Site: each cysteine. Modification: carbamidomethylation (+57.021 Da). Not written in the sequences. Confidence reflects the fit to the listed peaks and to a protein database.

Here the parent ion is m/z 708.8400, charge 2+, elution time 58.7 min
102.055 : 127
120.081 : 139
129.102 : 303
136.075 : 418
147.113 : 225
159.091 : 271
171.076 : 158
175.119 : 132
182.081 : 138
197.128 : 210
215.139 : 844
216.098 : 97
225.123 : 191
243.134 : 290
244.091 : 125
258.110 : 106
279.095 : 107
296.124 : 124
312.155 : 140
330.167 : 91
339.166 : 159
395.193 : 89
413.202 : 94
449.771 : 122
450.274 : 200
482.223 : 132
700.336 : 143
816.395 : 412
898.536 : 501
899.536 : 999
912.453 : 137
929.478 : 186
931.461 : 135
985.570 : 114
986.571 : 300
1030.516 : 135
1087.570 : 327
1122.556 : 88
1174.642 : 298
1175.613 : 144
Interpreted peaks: y1 +Y (182.081), y2 +N (296.124), y8 (931.461), b2 +EL (243.134), y2-NH3 (279.095), b2-H2O (225.123), b3-H2O (339.166), a1 (102.055), a2 (215.139), prec-NH3++ (700.336), int. ETV-H2O (312.155), int. ETV (330.167), Imm-Y (136.075)
Top hit: ELNETVNHIANY, high
Elemental formula: C61H93N17O22; Precursor error: -1.9 ppm; Intensity explained: 32%; Bond coverage: 4 of 11; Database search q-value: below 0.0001; Order not fixed by the main ion series: E1-L2, N3-E4, T5-A10

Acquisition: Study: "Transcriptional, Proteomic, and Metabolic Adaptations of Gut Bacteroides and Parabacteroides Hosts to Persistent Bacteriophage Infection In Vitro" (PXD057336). Digestion was done with trypsin. Setup: Orbitrap Exploris 480, HCD.